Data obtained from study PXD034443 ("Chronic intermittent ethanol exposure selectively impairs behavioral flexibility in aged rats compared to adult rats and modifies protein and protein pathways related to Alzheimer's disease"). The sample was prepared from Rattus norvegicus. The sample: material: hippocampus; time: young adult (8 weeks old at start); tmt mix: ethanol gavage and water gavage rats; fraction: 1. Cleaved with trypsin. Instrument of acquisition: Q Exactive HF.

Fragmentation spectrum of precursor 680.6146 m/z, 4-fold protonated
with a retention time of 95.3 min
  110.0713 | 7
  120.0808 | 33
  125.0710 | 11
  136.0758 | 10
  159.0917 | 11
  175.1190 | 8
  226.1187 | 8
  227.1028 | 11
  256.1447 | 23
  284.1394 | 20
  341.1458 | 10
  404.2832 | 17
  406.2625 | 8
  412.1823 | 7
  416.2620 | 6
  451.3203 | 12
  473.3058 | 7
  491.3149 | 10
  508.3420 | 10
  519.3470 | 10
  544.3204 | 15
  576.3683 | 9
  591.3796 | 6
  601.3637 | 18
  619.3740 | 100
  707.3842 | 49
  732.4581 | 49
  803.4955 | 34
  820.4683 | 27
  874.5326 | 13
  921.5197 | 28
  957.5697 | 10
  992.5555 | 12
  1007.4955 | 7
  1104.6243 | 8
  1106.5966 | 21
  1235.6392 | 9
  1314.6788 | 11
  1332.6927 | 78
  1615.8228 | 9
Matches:
- [TMTpro]-VSQIAATEPWPENATLYQQLR (99%)
Modifications: a TMTpro tag on the N-terminus
Chemical formula: C116[13C]7H192N30[15N]2O37
Precursor mass error: -0.3 ppm
Intensity explained: 85%
Backbone bonds with an ion: 17 of 20
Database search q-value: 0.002
Taxon: Rattus norvegicus
Neutral mass: 2718.429 Da
Peptide ends: one end was not made by the enzyme
Residues the ladder does not order: T7-E8, P9-W10, Q19-L20
Fragment matches: imm(Y) (136.0758), imm(W) (159.0917), y1 (175.1190), internal EP (227.1028), internal PW-CO (256.1447), internal PW (284.1394), internal PEN (341.1458), b1 (404.2832), internal PENA (412.1823), y3 (416.2620), b2-H2O (473.3058), b2 (491.3149), y4 (544.3204), a3 (591.3796), b3-H2O (601.3637), b3 (619.3740), y5 (707.3842), b4 (732.4581), b5 (803.4955), y6 (820.4683), b6 (874.5326), y7 (921.5197), b7-H2O (957.5697), y8 (992.5555), b8 (1104.6243), y9 (1106.5966), y10 (1235.6392), y11-H2O (1314.6788), y11 (1332.6927), y13 (1615.8228)